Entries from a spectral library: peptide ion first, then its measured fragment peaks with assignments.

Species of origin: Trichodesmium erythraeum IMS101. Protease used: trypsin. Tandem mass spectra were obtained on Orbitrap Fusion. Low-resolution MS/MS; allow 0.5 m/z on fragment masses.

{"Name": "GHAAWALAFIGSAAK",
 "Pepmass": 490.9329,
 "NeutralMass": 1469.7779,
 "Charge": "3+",
 "peak_list": [[779.37, 98, "b8 iso1"], [778.40, 311, "b8"], [765.44, 177, "y8 iso1"], [764.40, 348, "y8"], [760.40, 88, "b8-H2O"], [708.30, 184], [707.41, 315, "y14++ or b7"], [694.32, 232, "y7 iso1"], [693.30, 460, "y7"], [679.31, 180], [640.42, 124], [636.20, 67], [607.34, 123], [595.24, 282, "b6 iso1"], [594.24, 999, "b6"], [576.23, 110, "b6-H2O"], [567.17, 122], [566.26, 257, "a6"], [549.24, 78], [547.26, 240, "y6 iso1"], [546.28, 785, "y6"], [542.28, 93], [523.19, 161, "b5"], [521.25, 66], [519.16, 80], [518.23, 140], [474.44, 97], [473.08, 75], [465.16, 77], [458.07, 111], [437.28, 98], [436.22, 78], [435.15, 88], [434.24, 202, "y5 iso1"], [433.23, 773, "y5"], [424.12, 83], [415.21, 71, "y5-H2O"], [408.21, 139], [406.14, 97], [405.18, 129], [401.19, 100], [381.15, 83], [380.16, 103], [376.21, 116, "y4"], [337.15, 194, "b4"], [290.18, 144], [289.18, 174, "y3"], [287.10, 157], [284.25, 78], [275.12, 67], [266.14, 109, "b3"], [261.11, 70], [244.09, 145], [233.09, 187], [228.15, 82], [218.15, 115, "y2"], [200.15, 86, "y2-H2O"], [198.10, 173], [175.10, 91], [147.10, 126, "y1"], [137.22, 79], [136.11, 102], [130.15, 144], [129.19, 121]]}
Certainty: 0.99

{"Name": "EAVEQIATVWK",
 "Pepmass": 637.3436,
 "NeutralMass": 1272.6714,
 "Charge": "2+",
 "peak_list": [[1016.64, 219], [1014.58, 326], [974.50, 324, "y8"], [916.53, 258], [915.52, 300], [828.45, 322], [814.44, 187, "a8"], [804.37, 206], [803.50, 269], [802.45, 499], [789.43, 200], [718.40, 178, "y6 iso1"], [717.45, 444, "y6"], [705.37, 237], [704.38, 482], [703.38, 665], [701.44, 257], [700.39, 259], [699.47, 275], [605.38, 224, "y5 iso1"], [604.30, 537, "y5"], [599.35, 204], [591.28, 311], [590.30, 681], [533.29, 456, "y4"], [525.25, 213], [503.22, 320], [452.26, 284], [444.27, 191], [443.20, 202], [432.22, 262, "y3"], [414.23, 309, "y3-H2O"], [413.24, 175], [396.20, 174], [395.23, 226], [390.15, 196], [372.20, 311], [357.20, 430], [341.23, 179], [340.19, 278], [339.12, 999], [333.19, 640, "y2"], [312.17, 207], [311.20, 467], [300.21, 204, "b3"], [282.16, 314, "b3-H2O"], [261.14, 565], [259.02, 187], [258.11, 725], [244.17, 175], [243.14, 216], [241.06, 306], [240.13, 917], [229.10, 326], [213.12, 358], [212.16, 235], [201.14, 850, "b2"], [185.13, 229], [183.14, 197, "b2-H2O"], [175.16, 202], [173.15, 426, "a2"], [147.05, 404, "y1"], [130.21, 204], [129.07, 673, "y1-H2O"]]}
Certainty: 0.99

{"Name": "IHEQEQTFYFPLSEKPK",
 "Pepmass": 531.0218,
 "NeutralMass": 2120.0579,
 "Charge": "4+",
 "peak_list": [[1108.59, 141, "y9"], [945.47, 174, "y8"], [848.37, 141, "b7-H2O"], [800.43, 206], [799.41, 447, "y7 iso1"], [798.42, 999, "y7"], [766.30, 127], [703.44, 132], [702.40, 215, "y6 iso1"], [701.39, 376, "y6"], [654.29, 160], [653.33, 202], [638.28, 175, "b5 iso1"], [637.23, 350, "b5"], [604.13, 127], [589.26, 366, "y5 iso1"], [588.33, 879, "y5"], [579.74, 221, "b9-H2O++"], [565.44, 126], [557.27, 140], [556.24, 174], [555.29, 325, "y9++"], [552.22, 148], [523.23, 163], [509.27, 187], [508.27, 307, "b4"], [498.77, 174], [484.71, 230], [484.15, 248], [474.20, 143], [473.75, 200], [473.23, 214, "y8++"], [471.21, 133], [443.13, 172], [427.22, 199], [424.72, 147], [423.25, 175], [400.23, 284], [399.79, 466, "y7++"], [397.21, 127], [380.17, 282, "b3"], [372.23, 210, "y3"], [357.16, 176], [345.17, 145], [319.15, 163, "b5++"], [311.11, 225], [284.13, 144], [283.12, 512], [251.16, 191, "b2"], [249.13, 158], [245.17, 130], [244.11, 262, "y2"], [241.07, 127], [240.14, 217], [221.11, 159], [211.19, 173], [183.09, 158], [171.11, 146], [170.10, 131], [159.13, 146], [137.11, 174], [136.11, 592, "Imm-Y"], [130.24, 171], [129.18, 287]]}
Certainty: 0.99

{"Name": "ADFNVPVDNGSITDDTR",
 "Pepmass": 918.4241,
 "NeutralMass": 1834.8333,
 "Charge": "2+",
 "peak_list": [[1388.64, 27, "y13"], [1291.54, 76], [1290.53, 486, "y12 iso1"], [1289.59, 999, "y12"], [1273.55, 33, "y12-NH3 iso1"], [1272.54, 86, "y12-NH3"], [1271.56, 61, "y12-H2O"], [1245.55, 24], [1193.53, 29, "y11 iso1"], [1192.53, 49, "y11"], [1094.43, 48, "y10 iso1"], [1093.45, 137, "y10"], [1076.43, 30, "y10-NH3"], [1014.45, 28], [979.44, 63, "y9 iso1"], [978.43, 197, "y9"], [961.42, 24, "y9-NH3"], [865.45, 26, "y8 iso1"], [864.41, 83, "y8"], [807.39, 34, "y7"], [720.37, 37, "y6"], [645.31, 31, "y12++"], [607.32, 61, "y5"], [548.25, 23, "b5 iso1"], [547.28, 135, "b5"], [530.27, 37, "b5-NH3"], [519.28, 49, "a5"], [506.25, 19, "y4"], [503.23, 21], [502.25, 101], [484.22, 27], [476.22, 21], [449.24, 32, "b4 iso1"], [448.21, 159, "b4"], [431.19, 38, "b4-NH3"], [430.20, 34, "b4-H2O"], [420.20, 27, "a4"], [405.20, 24], [403.23, 57], [400.25, 27], [391.24, 86, "y3"], [388.21, 41], [387.22, 35], [383.23, 24], [377.20, 45], [361.25, 36], [359.20, 23], [334.17, 68, "b3"], [316.17, 35, "b3-H2O"], [312.22, 19], [286.21, 19], [277.17, 25], [276.23, 370, "y2"], [263.18, 43], [262.17, 195], [241.19, 58], [235.20, 21], [234.21, 27], [214.20, 28], [197.22, 25], [187.12, 23, "b2"], [186.18, 33], [175.19, 21, "y1"], [169.17, 43, "b2-H2O"]]}
Certainty: 0.99